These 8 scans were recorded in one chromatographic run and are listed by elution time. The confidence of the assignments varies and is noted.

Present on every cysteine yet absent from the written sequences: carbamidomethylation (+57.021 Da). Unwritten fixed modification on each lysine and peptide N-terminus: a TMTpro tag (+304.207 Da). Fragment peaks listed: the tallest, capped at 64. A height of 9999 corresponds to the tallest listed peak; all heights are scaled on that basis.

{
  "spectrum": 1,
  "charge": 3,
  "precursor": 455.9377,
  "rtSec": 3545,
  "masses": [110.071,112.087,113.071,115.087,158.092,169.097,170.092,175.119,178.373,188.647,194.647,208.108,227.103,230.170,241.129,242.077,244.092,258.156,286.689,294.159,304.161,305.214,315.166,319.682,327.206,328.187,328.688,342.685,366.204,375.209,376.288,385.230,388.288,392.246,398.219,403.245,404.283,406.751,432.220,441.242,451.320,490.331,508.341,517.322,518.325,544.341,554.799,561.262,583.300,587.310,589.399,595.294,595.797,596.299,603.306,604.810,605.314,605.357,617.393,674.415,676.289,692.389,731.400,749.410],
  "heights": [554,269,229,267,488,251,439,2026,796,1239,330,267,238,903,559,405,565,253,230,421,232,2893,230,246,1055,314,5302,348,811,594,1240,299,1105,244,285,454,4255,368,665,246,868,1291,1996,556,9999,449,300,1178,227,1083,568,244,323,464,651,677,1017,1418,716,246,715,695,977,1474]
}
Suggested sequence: VNVGSD(-h2o)GK
Probability correct: 0.50
Other possibilities: VNVGS(-h2o)DGK, probability 0.40
Peak annotations, taking the likeliest candidate:
mz,ion
451.32,y(1)
508.34,y(2)
605.36,y(3)
692.39,y(4)
749.41,y(5)
375.21,y(5)^2+
404.28,b(1)
518.33,b(2)
617.39,b(3)
674.42,b(4)
731.40,y(5)-18
366.20,y(5)-18^2+
376.29,a(1)
490.33,a(2)
589.40,a(3)
242.08,internal-GSD(-h2o)
305.21,intact tag

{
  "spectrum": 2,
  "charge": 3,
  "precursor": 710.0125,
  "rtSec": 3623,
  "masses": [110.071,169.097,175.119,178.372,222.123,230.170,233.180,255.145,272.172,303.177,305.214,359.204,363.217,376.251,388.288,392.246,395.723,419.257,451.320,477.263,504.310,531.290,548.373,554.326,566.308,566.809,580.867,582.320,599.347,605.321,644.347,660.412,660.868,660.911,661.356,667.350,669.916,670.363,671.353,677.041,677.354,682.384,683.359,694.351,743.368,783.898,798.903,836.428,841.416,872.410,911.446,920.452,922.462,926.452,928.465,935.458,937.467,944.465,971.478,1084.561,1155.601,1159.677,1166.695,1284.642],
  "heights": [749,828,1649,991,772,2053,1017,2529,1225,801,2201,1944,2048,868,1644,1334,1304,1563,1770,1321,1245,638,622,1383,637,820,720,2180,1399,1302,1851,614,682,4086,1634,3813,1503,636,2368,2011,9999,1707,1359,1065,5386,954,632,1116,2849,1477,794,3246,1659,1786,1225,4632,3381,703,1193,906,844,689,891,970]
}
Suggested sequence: ES(ph)SREALVEPASESPR
Probability correct: 0.60
Other possibilities: ESS(ph)REALVEPASESPR, probability 0.40
Peak annotations, taking the likeliest candidate:
mz,ion
175.12,y(1)
272.17,y(2)
359.20,y(3)
743.37,y(7)
872.41,y(8)
971.48,y(9)
1084.56,y(10)
1155.60,y(11)
1284.64,y(12)
255.15,y(2)-17
798.90,y(15)-98^2+
644.35,b(9)-98^2+
836.43,b(13)-98^2+
928.47,b(15)-98^2+
677.35,precursor-98^3+
305.21,intact tag

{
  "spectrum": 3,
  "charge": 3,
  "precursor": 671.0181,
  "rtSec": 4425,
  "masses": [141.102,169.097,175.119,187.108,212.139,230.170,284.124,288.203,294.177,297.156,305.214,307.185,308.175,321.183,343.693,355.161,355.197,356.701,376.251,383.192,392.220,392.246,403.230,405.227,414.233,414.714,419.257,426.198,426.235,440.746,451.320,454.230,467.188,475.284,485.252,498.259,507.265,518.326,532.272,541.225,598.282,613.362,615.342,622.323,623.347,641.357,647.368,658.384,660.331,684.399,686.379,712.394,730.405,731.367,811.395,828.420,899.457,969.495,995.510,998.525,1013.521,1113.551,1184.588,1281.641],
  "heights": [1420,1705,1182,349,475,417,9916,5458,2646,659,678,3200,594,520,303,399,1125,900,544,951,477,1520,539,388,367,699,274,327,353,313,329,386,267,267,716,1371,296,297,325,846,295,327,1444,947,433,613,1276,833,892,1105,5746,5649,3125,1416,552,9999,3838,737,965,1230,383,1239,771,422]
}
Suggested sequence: STS(-h2o)PAPADVAPAQEDLR
Probability correct: 0.60
Other possibilities: ST(-h2o)SPAPADVAPAQEDLR, probability 0.30
Peak annotations, taking the likeliest candidate:
mz,ion
175.12,y(1)
288.20,y(2)
403.23,y(3)
532.27,y(4)
660.33,y(5)
731.37,y(6)
828.42,y(7)
414.71,y(7)^2+
899.46,y(8)
998.53,y(9)
1113.55,y(10)
1184.59,y(11)
1281.64,y(12)
392.25,b(1)
730.41,b(5)
1013.52,b(8)
811.40,y(7)-17
475.28,b(2)-18
641.36,b(4)-18
712.39,b(5)-18
995.51,b(8)-18
141.10,internal-PA-28
169.10,internal-PA
284.12,internal-PAD
297.16,internal-PAQ
355.16,internal-APAD
383.19,internal-PADV
426.20,internal-PAQE
454.23,internal-PADVA
541.23,internal-PAQED
305.21,intact tag

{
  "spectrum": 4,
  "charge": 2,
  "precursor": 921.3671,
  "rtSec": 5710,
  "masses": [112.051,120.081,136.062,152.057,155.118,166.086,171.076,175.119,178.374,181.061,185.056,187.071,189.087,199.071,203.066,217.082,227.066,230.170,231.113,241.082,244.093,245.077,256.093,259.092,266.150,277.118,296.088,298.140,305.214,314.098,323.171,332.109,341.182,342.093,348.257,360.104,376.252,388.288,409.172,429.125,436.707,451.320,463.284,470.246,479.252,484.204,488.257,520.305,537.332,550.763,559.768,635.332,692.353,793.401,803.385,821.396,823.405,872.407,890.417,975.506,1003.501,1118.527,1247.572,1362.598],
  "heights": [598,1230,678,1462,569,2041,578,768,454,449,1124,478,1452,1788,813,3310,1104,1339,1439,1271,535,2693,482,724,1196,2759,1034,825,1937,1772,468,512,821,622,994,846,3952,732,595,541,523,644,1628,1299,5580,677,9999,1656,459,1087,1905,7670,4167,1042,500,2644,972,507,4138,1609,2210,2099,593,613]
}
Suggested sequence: ASGDGES(ph)LDEDSEF
Probability correct: 0.99
Peak annotations:
mz,ion
166.09,y(1)
376.25,b(1)
463.28,b(2)
520.31,b(3)
635.33,b(4)
692.35,b(5)
821.40,b(6)
277.12,y(2)-18
803.39,b(6)-18
890.42,b(7)-98
1003.50,b(8)-98
1118.53,b(9)-98
1247.57,b(10)-98
1362.60,b(11)-98
348.26,a(1)
793.40,a(6)
314.10,internal-EDS-18
332.11,internal-EDS
342.09,internal-DED-18
360.10,internal-DED
120.08,F immonium
305.21,intact tag

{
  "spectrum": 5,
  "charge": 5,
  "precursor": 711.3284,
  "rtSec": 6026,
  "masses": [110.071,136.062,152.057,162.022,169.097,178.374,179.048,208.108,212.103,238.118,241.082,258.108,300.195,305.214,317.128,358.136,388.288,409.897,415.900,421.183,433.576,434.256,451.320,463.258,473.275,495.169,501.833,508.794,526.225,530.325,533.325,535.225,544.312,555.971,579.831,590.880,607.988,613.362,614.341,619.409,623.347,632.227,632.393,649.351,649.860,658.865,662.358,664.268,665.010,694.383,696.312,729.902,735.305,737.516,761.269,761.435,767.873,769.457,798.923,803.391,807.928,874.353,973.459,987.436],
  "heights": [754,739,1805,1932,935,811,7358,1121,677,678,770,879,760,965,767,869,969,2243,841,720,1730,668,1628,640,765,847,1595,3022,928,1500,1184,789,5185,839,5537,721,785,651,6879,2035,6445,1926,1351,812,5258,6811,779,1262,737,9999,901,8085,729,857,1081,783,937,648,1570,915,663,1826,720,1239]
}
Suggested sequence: RPAASSAAAASAAASS(ph)PAGGGGEAQELLEHCGVC
Probability correct: 0.75
Other possibilities: RPAASSAAAASAAAS(ph)SPAGGGGEAQELLEHCGVC, probability 0.10
Peak annotations, taking the likeliest candidate:
mz,ion
179.05,y(1)
495.17,y(4)
632.23,y(5)
761.27,y(6)
874.35,y(7)
987.44,y(8)
473.28,b(7)^2+
508.79,b(8)^2+
544.31,b(9)^2+
579.83,b(10)^2+
623.35,b(11)^2+
658.87,b(12)^2+
694.38,b(13)^2+
729.90,b(14)^2+
317.13,y(3)-18
769.46,b(5)-18
614.34,b(11)-18^2+
649.86,b(12)-18^2+
807.93,b(16)-98^2+
169.10,internal-PA
258.11,internal-QE
110.07,H immonium
305.21,intact tag

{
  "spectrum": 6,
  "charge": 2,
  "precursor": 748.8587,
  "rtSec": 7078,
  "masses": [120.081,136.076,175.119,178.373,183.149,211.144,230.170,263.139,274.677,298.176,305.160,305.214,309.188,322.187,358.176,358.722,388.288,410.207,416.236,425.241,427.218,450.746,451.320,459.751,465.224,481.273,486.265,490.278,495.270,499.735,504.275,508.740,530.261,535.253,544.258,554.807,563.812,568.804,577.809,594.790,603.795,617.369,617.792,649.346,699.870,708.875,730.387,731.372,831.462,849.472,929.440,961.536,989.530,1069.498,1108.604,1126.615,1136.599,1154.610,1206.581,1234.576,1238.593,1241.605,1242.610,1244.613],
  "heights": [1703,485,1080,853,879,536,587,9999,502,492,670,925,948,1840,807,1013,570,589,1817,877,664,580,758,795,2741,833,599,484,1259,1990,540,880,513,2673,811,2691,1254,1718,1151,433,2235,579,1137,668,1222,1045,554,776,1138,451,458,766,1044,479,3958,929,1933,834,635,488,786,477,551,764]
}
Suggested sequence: SRS(ph)VDSAFPF
Probability correct: 0.65
Other possibilities: S(ph)RSVDSAFPF, probability 0.30
Peak annotations, taking the likeliest candidate:
mz,ion
263.14,y(2)
410.21,y(3)
929.44,b(5)
465.22,b(5)^2+
508.74,b(6)^2+
544.26,b(7)^2+
1234.58,b(8)
617.79,b(8)^2+
617.37,b(3)-98
831.46,b(5)-98
416.24,b(5)-98^2+
459.75,b(6)-98^2+
499.74,b(6)-18^2+
989.53,b(7)-98
1069.50,b(7)-18
495.27,b(7)-98^2+
535.25,b(7)-18^2+
1136.60,b(8)-98
568.80,b(8)-98^2+
1206.58,a(8)
699.87,precursor-98^2+
120.08,F immonium
305.21,intact tag

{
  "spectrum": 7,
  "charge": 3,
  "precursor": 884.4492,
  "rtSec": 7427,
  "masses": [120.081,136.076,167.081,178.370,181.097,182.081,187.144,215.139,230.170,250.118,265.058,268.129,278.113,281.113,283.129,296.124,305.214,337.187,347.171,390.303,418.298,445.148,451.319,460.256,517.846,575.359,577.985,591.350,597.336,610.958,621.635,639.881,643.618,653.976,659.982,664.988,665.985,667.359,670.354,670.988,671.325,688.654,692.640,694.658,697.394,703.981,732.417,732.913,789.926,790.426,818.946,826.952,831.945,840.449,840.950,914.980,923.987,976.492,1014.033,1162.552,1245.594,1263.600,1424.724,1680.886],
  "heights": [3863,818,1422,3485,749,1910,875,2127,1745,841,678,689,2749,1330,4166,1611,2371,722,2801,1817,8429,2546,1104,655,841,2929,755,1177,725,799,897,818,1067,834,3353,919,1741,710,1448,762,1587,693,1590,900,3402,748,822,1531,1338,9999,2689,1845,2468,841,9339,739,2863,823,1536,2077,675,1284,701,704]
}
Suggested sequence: IPSKDEDADTPS(ph)PTLLTY
Probability correct: 0.95
Peak annotations:
mz,ion
182.08,y(1)
283.13,y(2)
418.30,b(1)
517.85,b(4)^2+
575.36,b(5)^2+
639.88,b(6)^2+
697.39,b(7)^2+
732.91,b(8)^2+
790.43,b(9)^2+
1680.89,b(10)
840.95,b(10)^2+
976.49,y(15)-98^2+
831.95,b(10)-18^2+
923.99,b(12)-98^2+
390.30,a(1)
187.14,internal-TL-28
215.14,internal-TL
265.06,internal-PS(ph)
732.42,internal-PSKD
136.08,Y immonium
305.21,intact tag

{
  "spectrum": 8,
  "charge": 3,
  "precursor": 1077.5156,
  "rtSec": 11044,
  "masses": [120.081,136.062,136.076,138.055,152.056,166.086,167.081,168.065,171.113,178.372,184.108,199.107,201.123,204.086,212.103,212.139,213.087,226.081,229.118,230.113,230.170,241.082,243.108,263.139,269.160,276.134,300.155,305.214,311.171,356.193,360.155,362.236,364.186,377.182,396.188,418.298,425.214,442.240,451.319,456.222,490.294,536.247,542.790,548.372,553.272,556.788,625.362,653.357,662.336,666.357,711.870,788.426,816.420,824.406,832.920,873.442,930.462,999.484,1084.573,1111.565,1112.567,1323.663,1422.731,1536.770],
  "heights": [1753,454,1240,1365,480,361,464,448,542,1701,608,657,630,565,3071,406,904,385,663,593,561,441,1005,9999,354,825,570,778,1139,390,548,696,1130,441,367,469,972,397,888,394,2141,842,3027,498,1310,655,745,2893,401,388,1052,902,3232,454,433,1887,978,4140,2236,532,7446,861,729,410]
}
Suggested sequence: GQYYGGS(ph)LPNVNQIGSSSVDLAFQTPF
Probability correct: 0.99
Peak annotations:
mz,ion
166.09,y(1)
263.14,y(2)
364.19,y(3)
362.24,b(1)
490.29,b(2)
653.36,b(3)
816.42,b(4)
873.44,b(5)
930.46,b(6)
999.48,b(7)-98
1112.57,b(8)-98
1323.66,b(10)-98
1422.73,b(11)-98
1536.77,b(12)-98
625.36,a(3)
788.43,a(4)
171.11,internal-IG
184.11,internal-PN-28
199.11,internal-TP
201.12,internal-DL-28
212.10,internal-PN
229.12,internal-DL
230.11,internal-QT
243.11,internal-NQ
276.13,internal-FQ
300.16,internal-DLA
311.17,internal-PNV
356.19,internal-NQI
377.18,internal-FQT
425.21,internal-PNVN
456.22,internal-NVNQ
553.27,internal-PNVNQ
666.36,internal-PNVNQI
120.08,F immonium
136.08,Y immonium
305.21,intact tag

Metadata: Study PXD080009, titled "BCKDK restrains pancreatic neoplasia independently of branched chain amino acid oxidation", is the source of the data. Species sampled: Mus musculus. Conditions of this sample: material: pancreas tissue; extract: phosphopeptide enrichment (Fe-NTA). Digestion of the proteins employed trypsin. The mass spectrometer used was Orbitrap Fusion Lumos, with HCD as the fragmentation method.